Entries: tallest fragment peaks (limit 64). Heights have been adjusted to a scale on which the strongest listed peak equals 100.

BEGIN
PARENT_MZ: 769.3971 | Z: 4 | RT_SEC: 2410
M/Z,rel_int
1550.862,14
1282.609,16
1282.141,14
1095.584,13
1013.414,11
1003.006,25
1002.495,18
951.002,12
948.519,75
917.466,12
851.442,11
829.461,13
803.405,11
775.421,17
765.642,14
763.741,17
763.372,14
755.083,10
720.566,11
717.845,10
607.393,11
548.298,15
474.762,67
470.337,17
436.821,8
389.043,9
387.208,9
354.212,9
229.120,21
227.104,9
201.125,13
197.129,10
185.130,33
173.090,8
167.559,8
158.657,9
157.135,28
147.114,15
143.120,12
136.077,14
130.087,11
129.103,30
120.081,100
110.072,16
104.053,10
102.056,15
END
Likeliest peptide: LAGTGIEIENMMHQPPLFFPEDHPLIK
Reliability: good, 90%
PTMs: none; Chemical formula: C141H216N34O39S2; Calculated monoisotopic mass: 3073.5405 Da; Precursor mass error: +6.1 ppm; Share of listed intensity explained: 59%; Bonds covered: 7 of 26; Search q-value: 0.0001; Protein match: Beta-Ala-Xaa dipeptidase (DEACI_2857, A0A8S0WPU6); Position in protein: 360-386; Protein's organism: Acididesulfobacillus acetoxydans; Precursor neutral mass: 3073.559 Da; Residues the ladder does not order: L1-A2, G3-Q14, P15-F18, P20-D22, P24-I26
Assignments:
imm(E)	102.056
imm(M)	104.053
imm(H)	110.072
imm(F)	120.081
y1-H2O	129.103
y1-NH3	130.087
y1	147.114
a2	157.135
b2	185.130
internal PE	227.104
y4	470.337
y8^2	474.762
y9^2	548.298
y5	607.393
b14^2	763.372
y13^2	775.421
y8	948.519
y9	1095.584

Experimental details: This one is from Acididesulfobacillus acetoxydans. Sample details: strain: DSM 29876; material: cells; medium: anoxic basal medium with glycerol and yeast extract; time: mid-exponential phase; treatment: nitrate as electron acceptor (20 mM nitrate). The digestion used trypsin. These are HCD spectra acquired on Orbitrap Exploris 480.